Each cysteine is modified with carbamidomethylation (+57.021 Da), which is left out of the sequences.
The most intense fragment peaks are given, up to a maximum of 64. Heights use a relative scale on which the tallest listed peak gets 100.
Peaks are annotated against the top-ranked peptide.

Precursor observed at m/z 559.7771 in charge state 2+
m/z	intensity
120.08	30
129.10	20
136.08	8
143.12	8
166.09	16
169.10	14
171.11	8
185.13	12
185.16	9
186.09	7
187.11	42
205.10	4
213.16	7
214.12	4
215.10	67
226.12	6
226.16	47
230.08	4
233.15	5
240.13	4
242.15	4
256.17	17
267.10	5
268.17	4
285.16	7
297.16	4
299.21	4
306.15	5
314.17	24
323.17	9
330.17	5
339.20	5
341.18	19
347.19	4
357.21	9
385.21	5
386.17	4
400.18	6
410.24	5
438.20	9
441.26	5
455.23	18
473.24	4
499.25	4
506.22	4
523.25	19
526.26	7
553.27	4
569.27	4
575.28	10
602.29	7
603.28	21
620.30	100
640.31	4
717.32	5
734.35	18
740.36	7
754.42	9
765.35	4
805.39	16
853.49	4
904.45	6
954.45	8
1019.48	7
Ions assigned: y1+ at 166.09; y4+ at 523.25; y5+ at 620.30; y6+ at 734.35; y7+ at 805.39; y8+ at 904.45; y9+ at 1019.48; b2+ at 215.10; b3+ at 314.17; b4+ at 385.21; b5+ at 499.25; y4-NH3+ at 506.22; y5-H2O+ at 602.29; y5-NH3+ at 603.28; y6-NH3+ at 717.32; a2+ at 187.11; a4+ at 357.21; internal VA-CO at 143.12; internal VA at 171.11; internal AN at 186.09; internal PK at 226.16; internal DN at 230.08; internal VAN at 285.16; internal PKD at 341.18; internal DVAN at 400.18; internal NPKD at 455.23; imm. F at 120.08
Peptide call: VDVANPKDNF (99%)
Modified residues: none
Chemical formula: C49H75N13O17
Share of listed intensity explained: 68%
Bonds covered: 7 of 9
From protein: mRNA export factor rae-1 (rae-1, Q93454)
Residues: 252-261
Species: Caenorhabditis elegans
Order not fixed by the main ion series: K7-N9

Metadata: Source organism: Caenorhabditis elegans. Sample details: strain: syp-4::ha(ie29); gfp::cosa-1(meIs8); genotype: HA-tagged SYP-4, GFP-tagged COSA-1; material: meiotic nuclei from germline; time: young adult (48 hours after L1); medium: peptone-enriched nematode growth medium with E. coli OP50; treatment: bait: anti-HA antibody (SYP-4::HA); extract: anti-HA immunoprecipitation, in-gel digestion. Proteins were cut into peptides with chymotrypsin.